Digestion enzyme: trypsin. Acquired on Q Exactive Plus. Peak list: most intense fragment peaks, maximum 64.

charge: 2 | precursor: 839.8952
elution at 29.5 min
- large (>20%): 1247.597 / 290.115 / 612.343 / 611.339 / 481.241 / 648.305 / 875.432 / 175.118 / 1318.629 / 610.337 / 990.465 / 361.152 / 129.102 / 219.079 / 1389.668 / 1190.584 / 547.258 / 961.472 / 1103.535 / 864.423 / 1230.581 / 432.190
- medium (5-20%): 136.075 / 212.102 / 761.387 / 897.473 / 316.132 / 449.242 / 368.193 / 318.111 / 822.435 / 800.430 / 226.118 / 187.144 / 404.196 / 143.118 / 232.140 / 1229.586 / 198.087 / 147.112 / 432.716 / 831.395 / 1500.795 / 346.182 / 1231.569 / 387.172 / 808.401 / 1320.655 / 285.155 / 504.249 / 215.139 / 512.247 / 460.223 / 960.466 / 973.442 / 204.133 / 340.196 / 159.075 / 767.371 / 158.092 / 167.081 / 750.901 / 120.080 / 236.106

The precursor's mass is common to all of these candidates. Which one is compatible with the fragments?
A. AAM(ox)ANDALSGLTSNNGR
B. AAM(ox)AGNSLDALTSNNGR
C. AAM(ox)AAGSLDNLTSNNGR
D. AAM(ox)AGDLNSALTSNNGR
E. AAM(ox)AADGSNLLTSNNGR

Which one? C, AAM(ox)AAGSLDNLTSNNGR.

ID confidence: secure
Annotated peaks:
mz,ion
1247.597,y12+
290.115,b3+
648.305,y6+
875.432,y8+
175.118,y1+
1318.629,y13+
990.465,y9+
361.152,b4+
219.079,int(AM(ox))
1389.668,y14+
1190.584,y11+
547.258,y5+
1103.535,y10+
1230.581,y12-NH3+
432.190,b5+
761.387,y7+
368.193,b5-CH4SO+
226.118,b3-CH4SO+
187.144,int(LT-CO)
404.196,a5+
232.140,y2+
1229.586,y12-H2O+
346.182,y3+
215.139,int(LT)
512.247,b7-CH4SO+
460.223,y4+
973.442,y9-NH3+
158.092,y1-NH3+